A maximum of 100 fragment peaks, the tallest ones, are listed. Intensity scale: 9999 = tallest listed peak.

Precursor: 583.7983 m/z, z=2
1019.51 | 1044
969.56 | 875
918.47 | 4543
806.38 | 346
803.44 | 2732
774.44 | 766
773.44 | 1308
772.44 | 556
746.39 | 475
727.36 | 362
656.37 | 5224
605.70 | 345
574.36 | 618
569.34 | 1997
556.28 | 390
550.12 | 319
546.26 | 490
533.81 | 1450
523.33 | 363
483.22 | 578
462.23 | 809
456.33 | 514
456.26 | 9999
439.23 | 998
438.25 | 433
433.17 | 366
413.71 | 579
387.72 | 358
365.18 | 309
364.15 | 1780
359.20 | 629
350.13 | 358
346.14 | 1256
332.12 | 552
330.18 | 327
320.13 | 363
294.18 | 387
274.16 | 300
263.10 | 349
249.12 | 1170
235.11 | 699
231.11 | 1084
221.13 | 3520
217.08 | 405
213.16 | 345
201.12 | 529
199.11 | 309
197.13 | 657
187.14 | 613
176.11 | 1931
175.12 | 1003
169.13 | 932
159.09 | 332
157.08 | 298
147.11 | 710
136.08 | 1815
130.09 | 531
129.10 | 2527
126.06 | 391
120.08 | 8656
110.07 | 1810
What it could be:
1. FTDFSLPPSR (prob. 0.99)
Mods: none; Calculated mass: 1165.5768 Da; Precursor error: +4.5 ppm; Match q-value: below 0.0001; Protein's organism: Homo sapiens; Precursor neutral mass: 1165.582 Da; Order not fixed by the main ion series: P8-S9
Fragment matches: {"y4": 456.26, "Imm-F": 120.08, "y6": 656.37, "y8": 918.47, "a2": 221.13, "y7": 803.44, "y5": 569.34, "b3": 364.15, "b3-H2O": 346.14, "b2": 249.12, "b2-H2O": 231.11, "y9": 1019.51, "y1": 175.12, "y4-NH3": 439.23, "FS internal": 235.11, "y3": 359.20, "DFS-H2O internal": 332.12, "SL internal": 201.12, "TD internal": 217.08, "DFS internal": 350.13, "DF internal": 263.10}

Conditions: The material is from Homo sapiens. Experimental condition: material: cell lysate affinity pull-down. Enzyme: trypsin. Spectra from Q Exactive Plus, fragmentation method HCD.